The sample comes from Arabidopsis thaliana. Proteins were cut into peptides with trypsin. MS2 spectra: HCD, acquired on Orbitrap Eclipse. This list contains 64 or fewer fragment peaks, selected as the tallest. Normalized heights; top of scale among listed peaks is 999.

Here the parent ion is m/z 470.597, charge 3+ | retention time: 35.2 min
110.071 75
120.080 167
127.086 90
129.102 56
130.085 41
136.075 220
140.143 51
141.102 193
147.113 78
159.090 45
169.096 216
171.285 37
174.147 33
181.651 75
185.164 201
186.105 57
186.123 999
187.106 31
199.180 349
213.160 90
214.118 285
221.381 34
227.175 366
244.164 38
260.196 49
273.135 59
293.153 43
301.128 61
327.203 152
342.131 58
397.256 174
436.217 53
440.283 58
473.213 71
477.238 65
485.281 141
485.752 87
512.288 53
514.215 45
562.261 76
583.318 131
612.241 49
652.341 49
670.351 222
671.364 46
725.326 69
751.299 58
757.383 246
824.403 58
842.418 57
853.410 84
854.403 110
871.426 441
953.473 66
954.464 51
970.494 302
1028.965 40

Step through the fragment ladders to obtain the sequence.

Precursor m/z = 470.597, charge = 3+, neutral mass = 1408.769 Da.

Stepping through the y ions from the C-terminus, beginning from water plus a proton (19.018):
y1 147.113: +128.095 = K
y2 260.196: +113.083 = L/I
y3 397.256: +137.060 = H
y4 512.288: +115.032 = D
y5 583.318: +71.030 = A
y6 670.351: +87.033 = S
y7 757.383: +87.032 = S
y8 871.426: +114.043 = N
y9 970.494: +99.068 = V
MH+ exceeds the last y ion by 439.28, corresponding to a gap of unknown composition

Reading from the N-terminal end, the b series starts at a proton (1.007):
b2 214.118: +213.111 = a gap consistent with G + R, or N + V
b3 327.203: +113.085 = L/I
b4 440.283: +113.080 = L/I

Reading, N- to C-terminus: (213.111 Da)LLVNSSADHLK (unresolved stretches are given as masses). Any L could be I.

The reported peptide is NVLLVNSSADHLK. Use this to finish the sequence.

NV accounts for the 213.111 gap (calc. 213.111).
Calculated mass 1408.767 Da; observed 1408.769 Da.

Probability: 99%
Peak assignments: H immonium 110.071, y(1)-H2O 129.102, y(1)-NH3 130.085, y(1) 147.113, VL-CO internal 185.164, a(2) 186.123, LL-CO internal 199.180, VL internal 213.160, b(2) 214.118, LL internal 227.175, y(2) 260.196, b(3) 327.203, y(3) 397.256, y(8)^2 436.217, b(4) 440.283, y(9)-NH3^2 477.238, y(9)^2 485.752, y(4) 512.288, y(5) 583.318, y(6)-H2O 652.341, y(6) 670.351, y(7) 757.383, y(8)-H2O 853.410, y(8)-NH3 854.403, y(8) 871.426, y(9)-NH3 953.473, y(9) 970.494